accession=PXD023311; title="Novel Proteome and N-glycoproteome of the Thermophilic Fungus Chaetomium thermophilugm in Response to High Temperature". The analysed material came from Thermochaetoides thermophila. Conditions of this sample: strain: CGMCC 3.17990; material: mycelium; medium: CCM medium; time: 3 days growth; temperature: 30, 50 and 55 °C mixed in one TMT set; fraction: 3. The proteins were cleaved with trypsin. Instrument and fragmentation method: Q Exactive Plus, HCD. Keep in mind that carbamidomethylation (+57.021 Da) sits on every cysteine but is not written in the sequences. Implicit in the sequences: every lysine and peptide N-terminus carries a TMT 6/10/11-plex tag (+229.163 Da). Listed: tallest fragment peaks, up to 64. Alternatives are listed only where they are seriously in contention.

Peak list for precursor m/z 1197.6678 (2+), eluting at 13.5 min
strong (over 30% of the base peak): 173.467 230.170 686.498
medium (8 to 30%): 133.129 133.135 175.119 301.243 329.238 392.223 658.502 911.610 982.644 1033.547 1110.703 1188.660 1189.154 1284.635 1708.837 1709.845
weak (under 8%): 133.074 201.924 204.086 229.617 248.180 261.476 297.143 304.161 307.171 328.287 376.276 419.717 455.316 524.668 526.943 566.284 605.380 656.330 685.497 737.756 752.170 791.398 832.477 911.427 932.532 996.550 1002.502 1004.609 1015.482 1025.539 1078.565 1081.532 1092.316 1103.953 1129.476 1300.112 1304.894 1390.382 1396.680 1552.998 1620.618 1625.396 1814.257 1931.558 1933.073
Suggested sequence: VKPQAQPGQQQSQQVER (0.99)
Modified residues: only the fixed ones; Calculated mass: 2393.3181 Da; Share of listed intensity explained: 49%; Backbone bonds with an ion: 10 of 16; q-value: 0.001; Protein match: D-arabinitol dehydrogenase-like protein (CTHT_0013330, G0S1E7); Residues: 53-69; Species: Chaetomium thermophilum; Residues whose order the peaks leave open: P3-Q4, P7-Q9, Q10-Q13
What each peak is: 175.119 (y1); 304.161 (y2); 1002.502 (y8); 1284.635 (y11); 1708.837 (y15); 1033.547 (y16++); 329.238 (b1); 686.498 (b2); 911.610 (b4); 982.644 (b5); 1110.703 (b6); 932.532 (b13++); 996.550 (b14++); 301.243 (a1); 658.502 (a2); 1188.660 (parent-H2O++); 1189.154 (parent-NH3++); 230.170 (cleaved tag); 1709.845 (y15 iso1)